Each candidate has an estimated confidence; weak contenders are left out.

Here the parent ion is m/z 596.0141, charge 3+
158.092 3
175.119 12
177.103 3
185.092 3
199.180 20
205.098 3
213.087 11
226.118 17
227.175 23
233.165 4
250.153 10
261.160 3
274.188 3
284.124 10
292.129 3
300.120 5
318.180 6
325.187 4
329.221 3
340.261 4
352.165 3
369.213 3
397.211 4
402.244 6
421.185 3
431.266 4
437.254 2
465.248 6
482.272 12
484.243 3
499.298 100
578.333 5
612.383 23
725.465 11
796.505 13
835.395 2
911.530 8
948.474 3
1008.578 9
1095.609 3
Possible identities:
- ILIFGFSPDALVPQIR (prob. 0.99)
Theoretical neutral mass: 1785.0189 Da; Mass error: +0.9 ppm; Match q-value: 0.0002; Neutral mass: 1785.020 Da; Residues whose order the peaks leave open: F4-F6, V12-I15
Peak assignments:
158.092 3 y1-NH3
175.119 12 y1
177.103 3 unknown
185.092 3 unknown
199.180 20 a2
205.098 3 unknown
213.087 11 unknown
226.118 17 unknown
227.175 23 b2
233.165 4 unknown
250.153 10 unknown
261.160 3 unknown
274.188 3 unknown
284.124 10 PDA internal
292.129 3 GFS internal
300.120 5 SPD internal
318.180 6 IFG internal
325.187 4 VPQ internal
329.221 3 unknown
340.261 4 b3
352.165 3 FGF internal
369.213 3 unknown
397.211 4 PDAL internal
402.244 6 unknown
421.185 3 unknown
431.266 4 LIFG internal
437.254 2 unknown
465.248 6 IFGF internal
482.272 12 unknown
484.243 3 unknown
499.298 100 unknown
578.333 5 unknown
612.383 23 y5
725.465 11 y6
796.505 13 y7
835.395 2 unknown
911.530 8 y8
948.474 3 unknown
1008.578 9 y9
1095.609 3 y10

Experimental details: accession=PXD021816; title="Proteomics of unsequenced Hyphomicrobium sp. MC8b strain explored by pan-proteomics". The sample was obtained from Hyphomicrobium sp. MC8b. Proteins were proteolysed with trypsin. Instrument for these spectra: Q Exactive HF.